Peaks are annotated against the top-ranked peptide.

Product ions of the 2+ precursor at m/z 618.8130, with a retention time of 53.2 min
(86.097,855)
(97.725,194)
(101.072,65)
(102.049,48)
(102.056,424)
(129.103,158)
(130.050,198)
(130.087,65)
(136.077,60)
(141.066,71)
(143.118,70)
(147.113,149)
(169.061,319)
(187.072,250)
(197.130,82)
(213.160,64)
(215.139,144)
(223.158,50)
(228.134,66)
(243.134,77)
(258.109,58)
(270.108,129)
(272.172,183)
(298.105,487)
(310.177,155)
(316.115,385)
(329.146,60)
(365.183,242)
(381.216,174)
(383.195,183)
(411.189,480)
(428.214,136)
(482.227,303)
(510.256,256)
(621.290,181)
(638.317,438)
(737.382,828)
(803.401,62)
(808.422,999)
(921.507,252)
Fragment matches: 147.11 y1, 310.18 y2, 381.22 y3, 510.26 y4, 638.32 y5, 737.38 y6, 808.42 y7, 921.51 y8, 187.07 b2, 316.12 b3, 129.10 y1-H2O, 130.09 y1-NH3, 621.29 y5-NH3, 169.06 b2-H2O, 298.11 b3-H2O, 411.19 b4-H2O, 482.23 b5-H2O, 102.06 a1, 215.14 internal-EL-CO, 228.13 internal-VQ, 243.13 internal-EL, 258.11 internal-QE, 329.15 internal-QEA, 428.21 internal-AVQE, 86.10 L/I immonium, 101.07 Q immonium, 136.08 Y immonium
Possible identities:
  EGELAVQEAYK (prob. 0.99)
Chemical formula: C54H85N13O20; Precursor mass error: +6.5 ppm; Matched intensity: 83%; Bonds covered: 9 of 10; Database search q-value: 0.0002; Precursor neutral mass: 1235.611 Da; Order taken from the database: E1-G2

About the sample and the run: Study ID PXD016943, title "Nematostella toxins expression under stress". The sample was prepared from Nematostella vectensis. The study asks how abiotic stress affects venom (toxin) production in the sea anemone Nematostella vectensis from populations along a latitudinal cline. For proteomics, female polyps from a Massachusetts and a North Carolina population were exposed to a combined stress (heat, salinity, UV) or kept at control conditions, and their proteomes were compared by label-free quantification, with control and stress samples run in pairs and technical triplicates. Sample details: material: whole polyps (3 females pooled); strain: North Carolina population; treatment: control (20 °C, normal conditions). Enzyme: trypsin. Instrument and fragmentation method: Q Exactive, HCD.